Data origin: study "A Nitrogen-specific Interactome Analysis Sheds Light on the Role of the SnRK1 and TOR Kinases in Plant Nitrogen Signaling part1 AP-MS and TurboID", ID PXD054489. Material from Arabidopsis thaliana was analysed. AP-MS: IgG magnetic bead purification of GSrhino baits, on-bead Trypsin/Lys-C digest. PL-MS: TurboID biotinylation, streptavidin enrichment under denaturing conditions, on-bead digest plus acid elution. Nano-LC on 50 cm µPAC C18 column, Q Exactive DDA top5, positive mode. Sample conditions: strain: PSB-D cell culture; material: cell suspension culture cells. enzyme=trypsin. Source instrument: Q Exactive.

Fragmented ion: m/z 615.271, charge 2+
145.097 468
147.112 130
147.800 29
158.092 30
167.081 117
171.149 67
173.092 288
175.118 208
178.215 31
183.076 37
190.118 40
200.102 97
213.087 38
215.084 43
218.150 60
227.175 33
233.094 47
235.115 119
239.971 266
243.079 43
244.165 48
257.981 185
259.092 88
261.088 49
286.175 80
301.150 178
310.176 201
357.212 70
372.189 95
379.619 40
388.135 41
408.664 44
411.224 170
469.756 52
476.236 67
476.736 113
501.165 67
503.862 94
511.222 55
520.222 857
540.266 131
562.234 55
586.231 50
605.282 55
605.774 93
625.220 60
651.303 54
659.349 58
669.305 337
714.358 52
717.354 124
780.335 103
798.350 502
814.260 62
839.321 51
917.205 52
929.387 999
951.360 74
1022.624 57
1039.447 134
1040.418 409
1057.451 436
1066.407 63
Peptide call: TAQMEEETYK - firm
Mods: none; Share of listed intensity explained: 66%; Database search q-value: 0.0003; Residues the ladder does not order: T1-A2
Matched peaks:
* 929.387 = y7
* 520.222 = y8-H2O²⁺
* 798.350 = y6
* 145.097 = a2
* 1057.451 = y8
* 1040.418 = y8-NH3
* 669.305 = y5
* 173.092 = b2
* 310.176 = y2
* 301.150 = b3
* 411.224 = y3
* 1039.447 = y8-H2O
* 540.266 = y4
* 147.112 = y1
* 780.335 = y6-H2O
* 200.102 = int(AQ)
* 259.092 = int(EE)
* 1066.407 = b9-NH3
* 651.303 = y5-H2O
* 261.088 = int(ME)
* 233.094 = int(ME-CO)
* 243.079 = int(ME-H2O)
* 388.135 = int(EEE)